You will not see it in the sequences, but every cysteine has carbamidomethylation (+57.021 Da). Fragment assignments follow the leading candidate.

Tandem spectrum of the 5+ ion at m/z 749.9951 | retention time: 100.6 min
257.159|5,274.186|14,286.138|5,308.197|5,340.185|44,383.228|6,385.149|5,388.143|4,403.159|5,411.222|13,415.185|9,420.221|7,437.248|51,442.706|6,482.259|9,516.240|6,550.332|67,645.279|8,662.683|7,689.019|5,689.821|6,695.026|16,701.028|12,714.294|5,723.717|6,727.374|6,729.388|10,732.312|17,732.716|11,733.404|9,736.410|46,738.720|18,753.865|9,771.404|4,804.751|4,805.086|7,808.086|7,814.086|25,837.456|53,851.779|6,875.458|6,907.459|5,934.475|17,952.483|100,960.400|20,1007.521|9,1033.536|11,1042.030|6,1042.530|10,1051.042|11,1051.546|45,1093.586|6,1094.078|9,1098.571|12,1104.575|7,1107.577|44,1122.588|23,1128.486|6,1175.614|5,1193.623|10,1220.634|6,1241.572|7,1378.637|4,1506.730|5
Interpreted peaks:
952.483	y7
550.332	y4
837.456	y6
437.248	y3
736.410	y5
1051.546	y8
340.185	LPE internal
1107.577	b21(2+)
814.086	b23(3+)
1122.588	y9
960.400	b9
738.720	b21(3+)
934.475	y7-H2O
732.312	b7
274.186	y2
411.222	PELA internal
1098.571	b21-H2O(2+)
701.028	b20(3+)
1051.042	b20(2+)
1033.536	y8-H2O
1042.530	b20-NH3(2+)
1193.623	y10
415.185	b8(2+)
753.865	b14(2+)
1007.521	b19(2+)
482.259	PELAA internal
645.279	b6
1104.575	y9-H2O
420.221	y3-NH3
1241.572	b12
1220.634	b23(2+)
1128.486	b11
1042.030	b20-H2O(2+)
851.779	b24(3+)
689.821	b13(2+)
516.240	b5
875.458	b25(3+)
907.459	b17(2+)
308.197	PPI internal
257.159	y2-NH3
286.138	AVD internal
385.149	DTW-H2O internal
1506.730	b14
714.294	b7-H2O
1175.614	y10-H2O
403.159	DTW internal
1378.637	b13
388.143	b4
Top hit: GTNDKESPMPAIHKPPISLSLPELAAVDTWLYVR (firm, 99%)
PTMs: none
Elemental formula: C170H269N43O50S
Monoisotopic mass: 3744.9549 Da
Precursor error: -4.2 ppm
Share of listed intensity explained: 87%
Backbone bonds with an ion: 24 of 33
Taxon: Nitrospira moscoviensis
Order not shown by the fragments: G1-D4, P10-A11, P15-I17, S18-L19, P22-E23, V33-R34

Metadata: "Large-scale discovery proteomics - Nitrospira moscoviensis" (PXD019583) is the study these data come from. The sample was taken from Nitrospira moscoviensis. Sample details: run type: fraction series; strain: M-1; genome: NZ_CP011801.1; material: cells; medium: NOB mineral salts medium with nitrite; setting: membrane bioreactor, steady state; extract: soluble protein fraction, high pH reversed-phase fractionated; fraction: high pH fraction 8. Digestion: trypsin. The spectra were recorded on Q Exactive.